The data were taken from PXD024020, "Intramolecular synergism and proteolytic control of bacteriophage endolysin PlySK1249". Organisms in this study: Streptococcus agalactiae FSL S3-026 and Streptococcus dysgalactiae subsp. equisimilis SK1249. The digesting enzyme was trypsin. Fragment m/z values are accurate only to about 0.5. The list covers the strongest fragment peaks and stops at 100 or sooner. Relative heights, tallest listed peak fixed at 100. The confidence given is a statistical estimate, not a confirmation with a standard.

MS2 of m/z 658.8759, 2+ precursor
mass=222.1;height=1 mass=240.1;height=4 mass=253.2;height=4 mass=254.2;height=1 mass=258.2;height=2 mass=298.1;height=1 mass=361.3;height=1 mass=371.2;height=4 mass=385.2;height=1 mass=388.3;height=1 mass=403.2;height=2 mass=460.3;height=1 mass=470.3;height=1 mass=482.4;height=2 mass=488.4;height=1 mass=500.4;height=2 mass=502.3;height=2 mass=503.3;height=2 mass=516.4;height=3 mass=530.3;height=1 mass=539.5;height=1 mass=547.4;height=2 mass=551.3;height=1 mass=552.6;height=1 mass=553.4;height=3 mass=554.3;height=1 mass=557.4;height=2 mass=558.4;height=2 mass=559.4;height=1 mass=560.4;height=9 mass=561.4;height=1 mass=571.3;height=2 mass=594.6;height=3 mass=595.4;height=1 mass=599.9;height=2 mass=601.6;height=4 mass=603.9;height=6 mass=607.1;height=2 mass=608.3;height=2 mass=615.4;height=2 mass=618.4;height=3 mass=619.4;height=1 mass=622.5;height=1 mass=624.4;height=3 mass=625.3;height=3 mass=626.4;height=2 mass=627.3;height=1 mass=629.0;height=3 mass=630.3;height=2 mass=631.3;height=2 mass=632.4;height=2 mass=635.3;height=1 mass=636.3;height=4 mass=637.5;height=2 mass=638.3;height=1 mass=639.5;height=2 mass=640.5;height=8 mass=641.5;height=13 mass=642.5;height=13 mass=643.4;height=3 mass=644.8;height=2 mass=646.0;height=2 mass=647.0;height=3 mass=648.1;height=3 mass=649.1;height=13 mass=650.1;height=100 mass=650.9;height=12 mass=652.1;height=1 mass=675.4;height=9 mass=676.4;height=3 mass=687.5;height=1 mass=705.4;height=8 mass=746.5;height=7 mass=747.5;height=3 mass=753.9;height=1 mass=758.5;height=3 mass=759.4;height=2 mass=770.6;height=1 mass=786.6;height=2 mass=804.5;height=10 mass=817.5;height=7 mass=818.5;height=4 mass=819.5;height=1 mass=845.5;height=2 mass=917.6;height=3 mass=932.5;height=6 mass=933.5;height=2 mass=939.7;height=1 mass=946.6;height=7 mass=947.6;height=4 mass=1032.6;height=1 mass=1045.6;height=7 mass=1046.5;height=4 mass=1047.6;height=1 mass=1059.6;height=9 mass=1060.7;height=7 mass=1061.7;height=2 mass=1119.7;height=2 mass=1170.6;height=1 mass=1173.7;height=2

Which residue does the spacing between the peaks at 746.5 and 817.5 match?
Gap: 71.0 | Match: alanine (A) | Residue mass: 71.0

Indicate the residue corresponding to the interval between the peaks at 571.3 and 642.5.
Observed 71.2, residue mass 71.0, matched to alanine (A).

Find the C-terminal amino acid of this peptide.
That is lysine (K).

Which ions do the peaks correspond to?
b(2)-H2O (240.1), b(3) (371.2), b(4) (500.4), y(5) (547.4), b(5)-H2O (553.4), b(5) (571.3), y(6) (618.4), y(6) isotope (619.4), b(6)-H2O (624.4), b(6) (642.5), b(6) isotope (643.4), precursor-H2O++ (650.1), y(7) (675.4), y(7) isotope (676.4), y(8) (746.5), y(8) isotope (747.5), y(9) (817.5), y(9) isotope (818.5), y(10) (946.6), y(10) isotope (947.6), y(11) (1059.6), y(11) isotope (1060.7)

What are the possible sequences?
EKLEAAGASVTLK [0.99]

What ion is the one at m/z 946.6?
Ion y(10) is the peak at m/z 946.6: the last 10 residues (EAAGASVTLK), charge 1+.

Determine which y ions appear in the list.
y5, y6, y7, y8, y9, y10 and y11.

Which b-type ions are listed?
b3, b4, b5 and b6.